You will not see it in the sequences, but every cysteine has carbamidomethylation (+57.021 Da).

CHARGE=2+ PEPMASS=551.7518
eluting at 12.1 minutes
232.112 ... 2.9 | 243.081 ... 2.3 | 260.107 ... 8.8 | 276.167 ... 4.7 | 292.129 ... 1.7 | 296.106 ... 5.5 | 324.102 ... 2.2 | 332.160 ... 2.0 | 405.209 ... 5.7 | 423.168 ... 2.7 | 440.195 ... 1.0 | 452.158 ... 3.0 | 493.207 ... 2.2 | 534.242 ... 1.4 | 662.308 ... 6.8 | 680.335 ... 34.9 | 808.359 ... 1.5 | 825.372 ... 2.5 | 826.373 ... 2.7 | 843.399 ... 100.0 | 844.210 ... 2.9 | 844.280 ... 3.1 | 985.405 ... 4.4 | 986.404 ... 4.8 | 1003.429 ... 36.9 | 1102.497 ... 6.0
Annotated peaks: 232.112 [a2] | 260.107 [b2] | 276.167 [y2] | 292.129 [int YQ] | 296.106 [int CY-CO] | 324.102 [int CY] | 332.160 [y5-NH3²⁺] | 405.209 [y3] | 423.168 [b3] | 452.158 [int CYQ] | 493.207 [y7-H2O²⁺] | 680.335 [y5] | 826.373 [y6-NH3] | 843.399 [y6] | 986.404 [y7-NH3] | 1003.429 [y7] | 1102.497 [p]
Proposed sequence: VCYQFETR, probability 99%
Modifications: only the fixed ones
Theoretical neutral mass: 1101.4913 Da
Mass error: -2.1 ppm
Backbone bonds with an ion: 5 of 7
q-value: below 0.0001
Protein's organism: Akkermansia muciniphila
Observed mass: 1101.489 Da

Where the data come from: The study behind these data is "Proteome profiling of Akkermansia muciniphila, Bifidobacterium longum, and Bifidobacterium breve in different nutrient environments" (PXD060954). Sampled organism(s): Akkermansia muciniphila ATCC BAA-835. The sample: strain: ATCC BAA-835; treatment: monoculture; medium: BHI base medium; material: cell pellet; time: 24 h. The sample was digested using trypsin. Data acquired on timsTOF Pro.